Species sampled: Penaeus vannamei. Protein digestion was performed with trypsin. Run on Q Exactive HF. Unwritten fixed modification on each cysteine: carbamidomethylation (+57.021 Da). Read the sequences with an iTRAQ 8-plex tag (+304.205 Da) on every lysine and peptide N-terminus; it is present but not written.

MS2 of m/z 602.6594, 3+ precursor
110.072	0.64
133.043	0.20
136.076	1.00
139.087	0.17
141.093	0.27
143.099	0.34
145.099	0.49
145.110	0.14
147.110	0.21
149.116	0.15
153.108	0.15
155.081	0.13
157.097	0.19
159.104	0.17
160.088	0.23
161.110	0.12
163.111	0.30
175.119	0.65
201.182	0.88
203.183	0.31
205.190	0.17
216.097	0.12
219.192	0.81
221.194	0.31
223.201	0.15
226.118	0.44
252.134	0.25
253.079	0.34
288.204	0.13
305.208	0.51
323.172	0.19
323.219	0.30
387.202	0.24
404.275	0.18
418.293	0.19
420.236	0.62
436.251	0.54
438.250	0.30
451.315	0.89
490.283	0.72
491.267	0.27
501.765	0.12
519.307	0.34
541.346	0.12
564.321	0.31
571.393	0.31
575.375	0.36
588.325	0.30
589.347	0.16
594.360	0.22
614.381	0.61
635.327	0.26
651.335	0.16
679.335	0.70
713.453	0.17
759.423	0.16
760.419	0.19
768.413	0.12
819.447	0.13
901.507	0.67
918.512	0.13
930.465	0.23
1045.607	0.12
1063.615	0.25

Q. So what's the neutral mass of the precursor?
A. With 1.00728 as the proton mass, (m/z − 1.00728) × 3 = 1804.956 Da.

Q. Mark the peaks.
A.
451.315,y1
614.381,y2
713.453,y3
564.321,y7++
420.236,b1
519.307,b2
679.335,b3
930.465,b6
651.335,a3
252.134,PPG internal
133.043,immonium C(cam)
136.076,immonium Y

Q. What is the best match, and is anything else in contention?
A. DVCPPGYVYK [0.99]

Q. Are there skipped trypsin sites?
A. No site was missed.

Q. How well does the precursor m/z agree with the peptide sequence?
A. The theoretical value, m/z 602.6620, yields a relative error of -4.4 ppm.

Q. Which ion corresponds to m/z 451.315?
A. The ion observed at m/z 451.315 is y1. It represents the last residue (K), charge 1+.

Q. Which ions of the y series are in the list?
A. y1, y2, y3 and y7.